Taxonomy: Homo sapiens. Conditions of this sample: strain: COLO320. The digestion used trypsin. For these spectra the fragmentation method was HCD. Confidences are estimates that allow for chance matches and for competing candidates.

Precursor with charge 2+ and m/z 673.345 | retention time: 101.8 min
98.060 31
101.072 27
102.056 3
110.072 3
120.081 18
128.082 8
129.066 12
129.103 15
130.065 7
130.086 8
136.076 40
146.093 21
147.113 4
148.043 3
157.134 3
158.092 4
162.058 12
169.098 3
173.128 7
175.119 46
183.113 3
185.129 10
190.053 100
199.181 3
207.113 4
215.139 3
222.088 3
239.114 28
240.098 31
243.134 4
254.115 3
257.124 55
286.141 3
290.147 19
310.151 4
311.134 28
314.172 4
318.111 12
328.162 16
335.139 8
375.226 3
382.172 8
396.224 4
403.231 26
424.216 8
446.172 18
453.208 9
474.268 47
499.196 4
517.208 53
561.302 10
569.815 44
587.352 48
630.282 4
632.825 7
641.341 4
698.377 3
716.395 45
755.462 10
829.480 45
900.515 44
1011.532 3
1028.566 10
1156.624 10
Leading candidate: [+42.0106]-M[+15.9949]QQALELALDR
Assignment confidence: 99%
Explained intensity: 68%
Backbone bonds with an ion: 10 of 10
Source protein: Transcription factor SPT20 homolog (SUPT20H, Q8NEM7)
Residues: 1-11
Observed mass: 1344.675 Da
Residues whose order the peaks leave open: none
Annotation: {"190.053": "b1", "257.124": "int QQ", "517.208": "b4", "587.352": "y5", "474.268": "y4", "175.119": "y1", "829.480": "y7", "716.395": "y6", "900.515": "y8", "569.815": "y10-18(2+)", "101.072": "imm Q", "403.231": "y3", "290.147": "y2", "446.172": "b3", "328.162": "int QQA", "162.058": "a1", "318.111": "b2", "1156.624": "y10", "1028.566": "y9", "185.129": "int AL", "453.208": "b4-64", "382.172": "b3-64", "499.196": "b4-18", "243.134": "int LE", "641.341": "parent-64(2+)", "158.092": "y1-17", "314.172": "int ALE", "698.377": "y6-18", "157.134": "int AL-28", "254.115": "b2-64", "102.056": "imm E", "215.139": "int LE-28"}